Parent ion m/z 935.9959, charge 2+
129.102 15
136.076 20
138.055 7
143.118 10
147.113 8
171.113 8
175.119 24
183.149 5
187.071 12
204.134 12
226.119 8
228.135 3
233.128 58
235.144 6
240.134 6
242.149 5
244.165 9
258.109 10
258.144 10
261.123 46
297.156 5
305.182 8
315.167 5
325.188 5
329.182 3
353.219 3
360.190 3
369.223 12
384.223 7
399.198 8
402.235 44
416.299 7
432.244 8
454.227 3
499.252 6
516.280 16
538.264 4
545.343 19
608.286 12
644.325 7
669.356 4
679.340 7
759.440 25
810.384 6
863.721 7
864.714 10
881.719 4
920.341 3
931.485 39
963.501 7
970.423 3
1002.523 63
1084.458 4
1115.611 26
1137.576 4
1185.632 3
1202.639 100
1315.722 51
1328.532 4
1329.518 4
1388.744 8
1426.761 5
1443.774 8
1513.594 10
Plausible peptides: {"GLGEAQLSLAGDVDELKR": "firm, 99%"}
PTMs: none; Monoisotopic mass: 1869.9796 Da; Precursor mass error: -1.3 ppm; Order taken from the database: G1-L2, E4-A5, G11-D12, V13-D14, L16-K17
Matched peaks:
- y1 +R, 175.119
- y3 +LK, 416.299
- y4 +E, 545.343
- y6 +VD, 759.440
- y8 +GD, 931.485
- y9 +A, 1002.523
- y10 +L, 1115.611
- y11 +S, 1202.639
- y12 +L, 1315.722
- y13 +Q, 1443.774
- b2 +GL, 171.113
- b3 +G, 228.135
- b7, 669.356
- y13-NH3, 1426.761
- b6-H2O, 538.264
- a2, 143.118
- internal GE, 187.071
- internal QL, 242.149
- internal GEA, 258.109
- internal QLS, 329.182

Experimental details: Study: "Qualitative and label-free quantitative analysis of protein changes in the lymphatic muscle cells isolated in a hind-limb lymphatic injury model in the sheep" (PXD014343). Organism(s): Ovis aries. Conditions of this sample: material: primary lymphatic muscle cells (cultured); medium: DMEM high glucose with 10% fetal bovine serum; pooling: cells pooled from three sheep by leg of origin. Digest: trypsin. The spectra were recorded on Q Exactive.